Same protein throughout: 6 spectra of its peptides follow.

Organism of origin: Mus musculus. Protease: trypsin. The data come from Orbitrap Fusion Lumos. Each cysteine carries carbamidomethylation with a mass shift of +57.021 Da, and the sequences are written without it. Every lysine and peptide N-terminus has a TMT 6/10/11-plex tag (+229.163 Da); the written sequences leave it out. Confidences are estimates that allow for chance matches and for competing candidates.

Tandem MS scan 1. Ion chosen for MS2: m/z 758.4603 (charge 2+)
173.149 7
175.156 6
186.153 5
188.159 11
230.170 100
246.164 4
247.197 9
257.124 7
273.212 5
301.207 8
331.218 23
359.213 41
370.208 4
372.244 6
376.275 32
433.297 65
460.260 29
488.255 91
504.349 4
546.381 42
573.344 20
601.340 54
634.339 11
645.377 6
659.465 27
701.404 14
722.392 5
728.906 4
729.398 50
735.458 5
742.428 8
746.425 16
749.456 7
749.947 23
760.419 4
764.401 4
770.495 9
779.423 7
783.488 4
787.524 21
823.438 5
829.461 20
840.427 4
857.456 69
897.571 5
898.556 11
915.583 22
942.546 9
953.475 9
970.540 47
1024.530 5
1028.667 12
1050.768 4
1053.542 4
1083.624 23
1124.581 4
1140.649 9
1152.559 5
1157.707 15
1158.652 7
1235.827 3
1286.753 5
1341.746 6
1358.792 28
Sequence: EEIQQLLGK
Posterior probability: 0.99
Fragment assignments:
| m/z | ion |
|---|---|
| 230.170 | intact tag |
| 257.124 | QQ internal |
| 331.218 | a1 |
| 359.213 | b1 |
| 370.208 | IQQ internal |
| 376.275 | y1 |
| 433.297 | y2 |
| 460.260 | a2 |
| 488.255 | b2 |
| 546.381 | y3 |
| 573.344 | a3 |
| 601.340 | b3 |
| 659.465 | y4 |
| 701.404 | a4 |
| 729.398 | b4 |
| 749.456 | parent-H2O(2+) |
| 749.947 | parent-NH3(2+) |
| 770.495 | y5-NH3 |
| 787.524 | y5 |
| 829.461 | a5 |
| 840.427 | b5-NH3 |
| 857.456 | b5 |
| 898.556 | y6-NH3 |
| 915.583 | y6 |
| 942.546 | a6 |
| 970.540 | b6 |
| 1028.667 | y7 |
| 1083.624 | b7 |
| 1140.649 | b8 |
| 1157.707 | y8 |

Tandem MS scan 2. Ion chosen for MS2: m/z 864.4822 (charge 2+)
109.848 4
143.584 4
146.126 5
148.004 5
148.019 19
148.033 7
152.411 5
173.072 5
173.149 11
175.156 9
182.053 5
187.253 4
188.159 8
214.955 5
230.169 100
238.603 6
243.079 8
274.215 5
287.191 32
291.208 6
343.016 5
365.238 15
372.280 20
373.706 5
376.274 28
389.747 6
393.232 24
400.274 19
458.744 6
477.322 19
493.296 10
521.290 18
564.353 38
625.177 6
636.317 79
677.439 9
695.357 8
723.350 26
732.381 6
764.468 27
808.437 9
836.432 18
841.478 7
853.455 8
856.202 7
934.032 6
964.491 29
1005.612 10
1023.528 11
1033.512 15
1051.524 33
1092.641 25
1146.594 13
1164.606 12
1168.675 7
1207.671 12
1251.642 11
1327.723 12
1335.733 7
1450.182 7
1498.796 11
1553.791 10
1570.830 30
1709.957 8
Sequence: YQDSLQSISTK
Posterior probability: 0.99
Fragment assignments:
| m/z | ion |
|---|---|
| 230.169 | intact tag |
| 365.238 | a1 |
| 376.274 | y1 |
| 393.232 | b1 |
| 477.322 | y2 |
| 493.296 | a2 |
| 521.290 | b2 |
| 564.353 | y3 |
| 636.317 | b3 |
| 677.439 | y4 |
| 695.357 | a4 |
| 723.350 | b4 |
| 764.468 | y5 |
| 808.437 | a5 |
| 836.432 | b5 |
| 964.491 | b6 |
| 1005.612 | y7 |
| 1023.528 | a7 |
| 1033.512 | b7-H2O |
| 1051.524 | b7 |
| 1092.641 | y8 |
| 1146.594 | b8-H2O |
| 1164.606 | b8 |
| 1207.671 | y9 |
| 1251.642 | b9 |
| 1335.733 | y10 |

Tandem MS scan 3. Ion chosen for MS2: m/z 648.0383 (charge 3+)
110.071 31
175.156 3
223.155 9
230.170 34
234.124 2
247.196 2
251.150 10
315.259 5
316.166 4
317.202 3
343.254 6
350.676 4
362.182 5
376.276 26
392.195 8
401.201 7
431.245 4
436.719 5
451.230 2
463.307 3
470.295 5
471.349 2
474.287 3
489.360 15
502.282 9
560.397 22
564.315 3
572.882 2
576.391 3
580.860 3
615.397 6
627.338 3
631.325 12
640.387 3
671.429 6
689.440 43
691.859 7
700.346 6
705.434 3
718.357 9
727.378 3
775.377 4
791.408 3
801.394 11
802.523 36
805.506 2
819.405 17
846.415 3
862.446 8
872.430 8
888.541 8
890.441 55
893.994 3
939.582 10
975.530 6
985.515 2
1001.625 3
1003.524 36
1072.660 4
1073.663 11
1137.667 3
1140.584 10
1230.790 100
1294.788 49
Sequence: SNAESTAIHLEALK
Posterior probability: 0.99
Fragment assignments:
| m/z | ion |
|---|---|
| 110.071 | imm. H |
| 223.155 | IH-CO internal |
| 230.170 | intact tag |
| 251.150 | IH internal |
| 317.202 | b1 |
| 376.276 | y1 |
| 431.245 | b2 |
| 451.230 | HLEA internal |
| 470.295 | y6(2+) |
| 471.349 | y2-H2O |
| 474.287 | a3 |
| 489.360 | y2 |
| 502.282 | b3 |
| 560.397 | y3 |
| 627.338 | b10(2+) |
| 631.325 | b4 |
| 671.429 | y4-H2O |
| 689.440 | y4 |
| 691.859 | b11(2+) |
| 700.346 | b5-H2O |
| 718.357 | b5 |
| 727.378 | b12(2+) |
| 791.408 | a6 |
| 801.394 | b6-H2O |
| 802.523 | y5 |
| 819.405 | b6 |
| 862.446 | a7 |
| 872.430 | b7-H2O |
| 890.441 | b7 |
| 939.582 | y6 |
| 975.530 | a8 |
| 985.515 | b8-H2O |
| 1003.524 | b8 |
| 1140.584 | b9 |

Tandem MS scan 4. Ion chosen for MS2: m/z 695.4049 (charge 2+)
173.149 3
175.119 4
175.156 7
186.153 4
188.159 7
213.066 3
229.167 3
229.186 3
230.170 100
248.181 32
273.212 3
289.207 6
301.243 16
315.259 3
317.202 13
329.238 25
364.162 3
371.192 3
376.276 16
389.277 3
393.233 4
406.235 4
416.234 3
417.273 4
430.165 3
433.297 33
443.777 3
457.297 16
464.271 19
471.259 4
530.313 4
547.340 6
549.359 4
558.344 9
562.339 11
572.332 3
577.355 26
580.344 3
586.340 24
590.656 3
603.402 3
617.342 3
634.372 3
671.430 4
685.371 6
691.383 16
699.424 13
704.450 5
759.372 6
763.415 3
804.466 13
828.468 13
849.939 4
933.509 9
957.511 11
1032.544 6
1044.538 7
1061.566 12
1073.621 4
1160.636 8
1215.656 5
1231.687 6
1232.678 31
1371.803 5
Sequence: VQEIEEGK
Posterior probability: 0.99
Fragment assignments:
| m/z | ion |
|---|---|
| 230.170 | intact tag |
| 301.243 | a1 |
| 329.238 | b1 |
| 371.192 | QEI internal |
| 376.276 | y1 |
| 433.297 | y2 |
| 457.297 | b2 |
| 558.344 | a3 |
| 562.339 | y3 |
| 586.340 | b3 |
| 671.430 | a4 |
| 691.383 | y4 |
| 699.424 | b4 |
| 804.466 | y5 |
| 828.468 | b5 |
| 933.509 | y6 |
| 957.511 | b6 |
| 1044.538 | y7-NH3 |
| 1061.566 | y7 |

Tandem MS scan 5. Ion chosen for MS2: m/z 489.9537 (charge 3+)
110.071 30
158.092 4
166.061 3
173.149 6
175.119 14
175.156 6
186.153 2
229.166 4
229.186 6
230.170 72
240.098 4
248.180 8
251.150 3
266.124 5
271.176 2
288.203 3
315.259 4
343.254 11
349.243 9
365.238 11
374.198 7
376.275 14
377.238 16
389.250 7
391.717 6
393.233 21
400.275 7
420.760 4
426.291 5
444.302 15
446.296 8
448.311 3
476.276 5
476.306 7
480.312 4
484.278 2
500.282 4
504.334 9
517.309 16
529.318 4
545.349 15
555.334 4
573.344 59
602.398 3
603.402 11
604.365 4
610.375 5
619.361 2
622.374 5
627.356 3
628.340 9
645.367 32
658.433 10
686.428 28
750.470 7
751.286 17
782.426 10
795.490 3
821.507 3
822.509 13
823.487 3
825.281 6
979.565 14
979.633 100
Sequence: LTELHQQTIR
Posterior probability: 0.99
Fragment assignments:
| m/z | ion |
|---|---|
| 110.071 | imm. H |
| 158.092 | y1-NH3 |
| 175.119 | y1 |
| 230.170 | intact tag |
| 271.176 | y2-NH3 |
| 288.203 | y2 |
| 315.259 | a1 |
| 343.254 | b1 |
| 389.250 | y3 |
| 391.717 | y6(2+) |
| 426.291 | b2-H2O |
| 444.302 | b2 |
| 476.276 | b6(2+) |
| 484.278 | parent-NH3(3+) |
| 500.282 | y4-NH3 |
| 517.309 | y4 |
| 545.349 | a3 |
| 555.334 | b3-H2O |
| 573.344 | b3 |
| 627.356 | y5-H2O |
| 628.340 | y5-NH3 |
| 645.367 | y5 |
| 658.433 | a4 |
| 686.428 | b4 |
| 782.426 | y6 |
| 795.490 | a5 |
| 823.487 | b5 |

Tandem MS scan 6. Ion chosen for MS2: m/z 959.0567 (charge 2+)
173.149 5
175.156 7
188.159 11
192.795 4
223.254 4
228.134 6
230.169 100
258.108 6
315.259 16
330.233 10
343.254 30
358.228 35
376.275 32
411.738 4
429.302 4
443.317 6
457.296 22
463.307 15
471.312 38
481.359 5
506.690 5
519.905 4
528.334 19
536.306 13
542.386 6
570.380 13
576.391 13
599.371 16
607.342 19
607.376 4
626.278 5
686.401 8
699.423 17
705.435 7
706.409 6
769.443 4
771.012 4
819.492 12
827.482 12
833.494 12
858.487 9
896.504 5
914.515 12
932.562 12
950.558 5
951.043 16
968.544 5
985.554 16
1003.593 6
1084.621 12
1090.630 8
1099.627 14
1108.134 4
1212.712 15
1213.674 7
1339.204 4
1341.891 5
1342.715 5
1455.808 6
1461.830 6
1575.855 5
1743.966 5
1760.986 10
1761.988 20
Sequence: LQVEQSAVQELSK
Posterior probability: 0.99
Fragment assignments:
| m/z | ion |
|---|---|
| 230.169 | intact tag |
| 315.259 | a1 |
| 343.254 | b1 |
| 376.275 | y1 |
| 443.317 | a2 |
| 463.307 | y2 |
| 471.312 | b2 |
| 542.386 | a3 |
| 570.380 | b3 |
| 576.391 | y3 |
| 699.423 | b4 |
| 705.435 | y4 |
| 827.482 | b5 |
| 833.494 | y5 |
| 896.504 | b6-H2O |
| 914.515 | b6 |
| 932.562 | y6 |
| 985.554 | b7 |
| 1003.593 | y7 |
| 1084.621 | b8 |
| 1090.630 | y8 |

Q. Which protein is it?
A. Nesprin-1 (Syne1, Q6ZWR6).